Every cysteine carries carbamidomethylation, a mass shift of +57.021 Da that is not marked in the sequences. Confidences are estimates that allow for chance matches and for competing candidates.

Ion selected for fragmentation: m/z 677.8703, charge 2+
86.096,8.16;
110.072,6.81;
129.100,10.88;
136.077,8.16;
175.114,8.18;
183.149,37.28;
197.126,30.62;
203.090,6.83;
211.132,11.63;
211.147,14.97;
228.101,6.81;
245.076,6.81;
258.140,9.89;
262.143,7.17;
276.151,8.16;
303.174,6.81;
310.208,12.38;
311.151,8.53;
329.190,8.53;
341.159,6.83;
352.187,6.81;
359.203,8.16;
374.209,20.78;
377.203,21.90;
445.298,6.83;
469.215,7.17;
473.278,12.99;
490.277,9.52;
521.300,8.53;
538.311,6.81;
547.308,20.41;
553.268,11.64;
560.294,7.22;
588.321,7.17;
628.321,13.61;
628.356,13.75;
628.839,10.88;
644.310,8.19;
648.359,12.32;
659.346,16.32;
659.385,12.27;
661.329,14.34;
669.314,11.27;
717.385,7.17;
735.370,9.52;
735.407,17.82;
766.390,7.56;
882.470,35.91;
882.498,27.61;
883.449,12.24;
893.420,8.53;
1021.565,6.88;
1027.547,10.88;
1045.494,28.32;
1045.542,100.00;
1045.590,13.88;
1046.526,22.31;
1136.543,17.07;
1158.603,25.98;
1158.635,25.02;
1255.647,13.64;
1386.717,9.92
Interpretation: VPIYFSTGLTEK
Probability: 0.99
Modified residues: none | Calculated mass: 1353.7180 Da | Matched intensity: 29% | Backbone bonds with an ion: 8 of 11 | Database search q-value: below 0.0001 | From protein: Integrator complex subunit 11 (INTS11, Q5TA45) | Location: 263-274 | Species: Homo sapiens | Neutral mass: 1353.726 Da | Order not shown by the fragments: F5-S6, G8-L9, E11-K12
Peaks accounted for:
  86.10 L/I immonium
  136.08 Y immonium
  197.13 b2
  258.14 y2-H2O
  276.15 y2
  310.21 b3
  374.21 internal-PIY
  377.20 y3
  473.28 b4
  547.31 y5
  628.32 y11++
  648.36 y6
  717.39 y7-H2O
  882.47 y8
  1158.60 y10
  1255.65 y11

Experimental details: Origin (species): Homo sapiens. The sample: strain: 414C2 induced pluripotent stem cell line; material: cells. The protease here was trypsin. Acquisition was done on TripleTOF 5600.